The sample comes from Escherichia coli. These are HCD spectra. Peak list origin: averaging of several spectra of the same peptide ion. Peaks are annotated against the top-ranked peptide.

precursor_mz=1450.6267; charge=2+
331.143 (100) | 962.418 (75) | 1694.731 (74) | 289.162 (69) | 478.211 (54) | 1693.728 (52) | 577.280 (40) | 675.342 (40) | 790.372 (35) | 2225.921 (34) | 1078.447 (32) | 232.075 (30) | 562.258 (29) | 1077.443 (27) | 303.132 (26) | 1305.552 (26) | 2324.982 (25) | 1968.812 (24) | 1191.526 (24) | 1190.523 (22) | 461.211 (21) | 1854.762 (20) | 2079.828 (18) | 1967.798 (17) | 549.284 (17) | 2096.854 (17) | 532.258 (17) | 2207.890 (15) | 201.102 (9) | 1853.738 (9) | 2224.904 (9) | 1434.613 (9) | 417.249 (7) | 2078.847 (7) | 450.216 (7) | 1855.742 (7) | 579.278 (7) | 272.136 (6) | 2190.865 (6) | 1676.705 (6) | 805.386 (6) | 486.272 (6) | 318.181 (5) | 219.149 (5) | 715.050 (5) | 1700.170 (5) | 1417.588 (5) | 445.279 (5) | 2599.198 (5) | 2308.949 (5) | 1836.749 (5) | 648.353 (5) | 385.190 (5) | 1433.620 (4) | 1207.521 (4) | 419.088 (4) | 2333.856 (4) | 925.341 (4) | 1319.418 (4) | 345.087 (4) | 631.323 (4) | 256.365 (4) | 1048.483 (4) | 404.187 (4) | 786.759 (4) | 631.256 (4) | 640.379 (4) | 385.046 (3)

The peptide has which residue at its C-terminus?
Arginine, i.e. R.

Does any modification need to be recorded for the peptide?
Yes, this peptide has carbamidomethylation on C1 and carbamidomethylation on C10.

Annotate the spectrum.
y(2) +NR	289.162
y(3) +D	404.187
y(4) +G	461.211
y(5) +T	562.258
y(6) +L	675.342
y(7) +D	790.372
y(9) +GD	962.418
y(10) +D	1077.443
y(11) +I	1190.523
y(12) +D	1305.552
y(13) +Q	1433.620
y(15) +PY	1693.728
y(17) +NC(+57.02)	1967.798
y(19) +EQ	2224.904
b(2) +C(+57.02)A	232.075
b(3) +V	331.143
b(4) +F	478.211
b(5) +V	577.280
b(7) +VE	805.386
b(10) +QNC(+57.02)	1207.521
b(19)	2225.921
y(2)-NH3	272.136
y(15)-NH3	1676.705
y(16)-NH3	1836.749
y(18)-NH3	2078.847
b(19)-H2O	2207.890
a(4)	450.216
a(5)	549.284
int AVF	318.181
int AVFV	417.249
int VFVV	445.279
y(10) 13C	1078.447
y(11) 13C	1191.526
y(15) 13C	1694.731
y(17) 13C	1968.812

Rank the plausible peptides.
1) C(+57.02)AVFVVEQNC(+57.02)PYQDIDGDDLTGDNR (0.99)

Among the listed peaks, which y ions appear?
y2, y3, y4, y5, y6, y7, y9, y10, y11, y12, y13, y15, y17 and y19.

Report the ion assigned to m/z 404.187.
What appears at m/z 404.187 is y(3), namely the last 3 residues (DNR), charge 1+.